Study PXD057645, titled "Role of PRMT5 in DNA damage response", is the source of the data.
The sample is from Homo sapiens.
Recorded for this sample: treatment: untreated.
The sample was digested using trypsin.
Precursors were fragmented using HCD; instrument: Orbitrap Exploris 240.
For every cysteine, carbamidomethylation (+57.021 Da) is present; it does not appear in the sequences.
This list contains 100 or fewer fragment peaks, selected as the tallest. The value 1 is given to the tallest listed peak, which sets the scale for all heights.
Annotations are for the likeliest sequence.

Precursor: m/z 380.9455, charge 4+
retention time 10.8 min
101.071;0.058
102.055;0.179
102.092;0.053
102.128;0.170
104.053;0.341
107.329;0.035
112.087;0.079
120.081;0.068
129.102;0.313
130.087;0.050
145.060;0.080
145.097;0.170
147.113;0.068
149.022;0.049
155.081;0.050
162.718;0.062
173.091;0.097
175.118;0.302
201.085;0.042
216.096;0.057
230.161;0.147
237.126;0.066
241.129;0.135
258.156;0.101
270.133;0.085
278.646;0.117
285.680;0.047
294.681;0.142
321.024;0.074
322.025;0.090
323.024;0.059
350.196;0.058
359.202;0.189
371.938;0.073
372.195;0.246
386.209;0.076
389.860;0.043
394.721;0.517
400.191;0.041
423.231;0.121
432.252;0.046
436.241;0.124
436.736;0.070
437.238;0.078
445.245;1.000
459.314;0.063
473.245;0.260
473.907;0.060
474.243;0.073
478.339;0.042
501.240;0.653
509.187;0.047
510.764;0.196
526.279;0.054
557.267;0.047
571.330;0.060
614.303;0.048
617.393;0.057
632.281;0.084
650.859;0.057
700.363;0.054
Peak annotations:
445.245  y7^2
501.240  b4
394.721  y6^2
104.053  Imm-M
175.118  y1
473.245  a4
372.195  b3
510.764  y8^2
359.202  y5^2
102.055  Imm-E
145.097  internal TA-CO
230.161  y3^2
294.681  y4^2
241.129  b2-NH3
436.241  y7-H2O^2
258.156  b2
173.091  internal TA
632.281  b5
112.087  Imm-R-NH3
437.238  y7-NH3^2 13C
386.209  y6-NH3^2
474.243  y11^3 13C
436.736  y7-NH3^2
459.314  y3
473.907  y11^3
571.330  y4-NH3
350.196  y5-H2O^2
155.081  internal TA-H2O
201.085  internal AE
400.191  internal RNE
Putative peptide: TRNEMTAEEKRR [almost certain]
Mods: none; Calculated mass: 1519.7525 Da; Error: +0.2 ppm; Bonds covered: 10 of 11; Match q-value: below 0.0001; From protein: FACT complex subunit SPT16 (SUPT16H, Q9Y5B9); Organism: Homo sapiens; Precursor neutral mass: 1519.753 Da